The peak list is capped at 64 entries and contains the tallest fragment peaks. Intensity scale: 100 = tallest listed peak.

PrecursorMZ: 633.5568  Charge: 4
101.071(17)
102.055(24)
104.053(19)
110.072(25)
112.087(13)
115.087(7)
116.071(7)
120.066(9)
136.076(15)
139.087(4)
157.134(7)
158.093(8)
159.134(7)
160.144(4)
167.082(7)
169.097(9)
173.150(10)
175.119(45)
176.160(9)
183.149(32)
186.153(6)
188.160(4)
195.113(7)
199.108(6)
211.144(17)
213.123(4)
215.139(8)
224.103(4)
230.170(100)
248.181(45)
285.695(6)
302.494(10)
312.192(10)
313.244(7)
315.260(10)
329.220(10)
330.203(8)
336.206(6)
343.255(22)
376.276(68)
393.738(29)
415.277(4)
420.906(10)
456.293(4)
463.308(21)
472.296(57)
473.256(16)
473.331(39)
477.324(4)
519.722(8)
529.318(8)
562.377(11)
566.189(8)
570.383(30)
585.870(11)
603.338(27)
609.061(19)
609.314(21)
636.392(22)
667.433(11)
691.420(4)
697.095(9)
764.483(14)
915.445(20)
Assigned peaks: imm(Q) (101.071); imm(E) (102.055); imm(M) (104.053); imm(R-17) (112.087); y1-17 (158.093); y1 (175.119); tag ion (230.170); a1 (315.260); b1 (343.255); b2 (472.296); b3 (603.338); parent-98^4+ (609.061); parent-98^4+ isotope (609.314); b6-18 (915.445)
Rank 1: [+229.1629]-LEMQSDEEC[+57.0215]DRK[+229.1629]PLS[+79.9663]R [0.80] / [+229.1629]-LEMQS[+79.9663]DEEC[+57.0215]DRK[+229.1629]PLSR [0.10]
Taxon: Homo sapiens

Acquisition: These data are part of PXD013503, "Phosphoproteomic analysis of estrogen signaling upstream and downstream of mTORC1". Sample species: Homo sapiens. The instrument used was Q Exactive.